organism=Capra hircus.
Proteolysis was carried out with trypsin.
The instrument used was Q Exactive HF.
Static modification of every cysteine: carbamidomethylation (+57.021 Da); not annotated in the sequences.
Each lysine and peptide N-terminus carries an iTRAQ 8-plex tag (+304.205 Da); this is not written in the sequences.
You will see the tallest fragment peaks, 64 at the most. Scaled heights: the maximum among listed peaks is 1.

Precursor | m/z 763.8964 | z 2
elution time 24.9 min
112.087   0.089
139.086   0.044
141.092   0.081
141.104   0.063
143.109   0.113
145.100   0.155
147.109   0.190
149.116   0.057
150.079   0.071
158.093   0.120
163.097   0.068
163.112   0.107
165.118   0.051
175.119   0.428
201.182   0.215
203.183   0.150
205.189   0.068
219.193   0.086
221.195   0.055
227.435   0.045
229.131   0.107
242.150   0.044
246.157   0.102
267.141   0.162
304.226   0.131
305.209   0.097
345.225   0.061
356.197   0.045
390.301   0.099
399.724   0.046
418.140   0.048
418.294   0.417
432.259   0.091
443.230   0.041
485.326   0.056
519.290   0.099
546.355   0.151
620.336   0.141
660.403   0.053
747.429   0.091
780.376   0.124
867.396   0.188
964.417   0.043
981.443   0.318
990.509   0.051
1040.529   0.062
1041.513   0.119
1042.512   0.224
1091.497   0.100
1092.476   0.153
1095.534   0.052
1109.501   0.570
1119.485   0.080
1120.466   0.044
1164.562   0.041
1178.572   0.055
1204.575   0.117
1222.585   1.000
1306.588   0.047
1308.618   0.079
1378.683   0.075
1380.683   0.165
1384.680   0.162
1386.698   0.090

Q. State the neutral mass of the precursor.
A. First m/z − 1.00728, then × 2: 1525.778 Da.

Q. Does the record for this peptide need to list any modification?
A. No, none.

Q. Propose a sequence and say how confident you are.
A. LQNSCTSSVAR
ID confidence: 99%

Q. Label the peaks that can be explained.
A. 112.087 is R-17 immonium; 158.093 is y1-17; 175.119 is y1; 229.131 is y2-17; 246.157 is y2; 345.225 is y3; 390.301 is a1; 418.294 is b1; 432.259 is y4; 519.290 is y5; 546.355 is b2; 620.336 is y6; 660.403 is b3; 747.429 is b4; 780.376 is y7; 867.396 is y8; 964.417 is y9-17; 981.443 is y9; 990.509 is b6-18; 1091.497 is y10-18; 1092.476 is y10-17; 1095.534 is b7; 1109.501 is y10; 1164.562 is b8-18

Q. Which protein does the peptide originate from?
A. Transmembrane protein 120A (TMEM120A, A0A452FS78), residues 43 to 53; it is shared, with other genes numbering 1.

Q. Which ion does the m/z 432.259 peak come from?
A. At m/z 432.259: y4, corresponding to the last 4 residues (SVAR), charge 1+.

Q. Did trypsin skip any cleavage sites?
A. It has none.

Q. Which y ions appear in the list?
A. y1, y2, y3, y4, y5, y6, y7, y8, y9 and y10.